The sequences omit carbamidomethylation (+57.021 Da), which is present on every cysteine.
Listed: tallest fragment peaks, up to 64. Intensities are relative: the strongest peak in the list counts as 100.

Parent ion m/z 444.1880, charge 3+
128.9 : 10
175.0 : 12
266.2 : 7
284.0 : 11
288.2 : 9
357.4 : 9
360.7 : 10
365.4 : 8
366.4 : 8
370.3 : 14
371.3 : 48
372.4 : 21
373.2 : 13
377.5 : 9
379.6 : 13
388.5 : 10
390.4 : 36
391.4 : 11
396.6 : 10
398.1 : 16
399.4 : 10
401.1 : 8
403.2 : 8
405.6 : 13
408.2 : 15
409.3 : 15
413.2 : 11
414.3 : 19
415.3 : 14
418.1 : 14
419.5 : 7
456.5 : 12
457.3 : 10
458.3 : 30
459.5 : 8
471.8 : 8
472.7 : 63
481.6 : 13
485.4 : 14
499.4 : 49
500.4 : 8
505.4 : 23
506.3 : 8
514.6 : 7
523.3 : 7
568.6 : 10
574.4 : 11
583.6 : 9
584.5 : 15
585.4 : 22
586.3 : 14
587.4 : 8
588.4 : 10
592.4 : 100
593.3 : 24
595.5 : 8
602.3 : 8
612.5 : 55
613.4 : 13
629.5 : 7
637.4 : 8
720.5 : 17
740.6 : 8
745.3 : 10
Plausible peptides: {"QCS[Phospho]ECK[Acetyl]K[Acetyl]VK": "possible, 50%", "QCS[Phospho]ECK[Acetyl]KVK[Acetyl]": "possible, 40%", "QCS[Phospho]ECKK[Acetyl]VK[Acetyl]": "unlikely, 5%"}
These differ only in where the modification sits.
Observed mass: 1329.542 Da
Fragment matches (best match):
- b6-H3PO4^2, 409.3
- b6^2, 458.3
- y7-H3PO4^2, 472.7

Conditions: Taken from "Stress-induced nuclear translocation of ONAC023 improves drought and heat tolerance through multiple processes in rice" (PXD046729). Sample: Oryza sativa. Sample details: strain: Zhonghua 11 (japonica); material: seedlings; extract: anti-FLAG immunoprecipitation, in-gel trypsin digest. What were the spectra measured on? LTQ Orbitrap Velos. Fragments were measured at unit resolution, so match them within 0.5 m/z.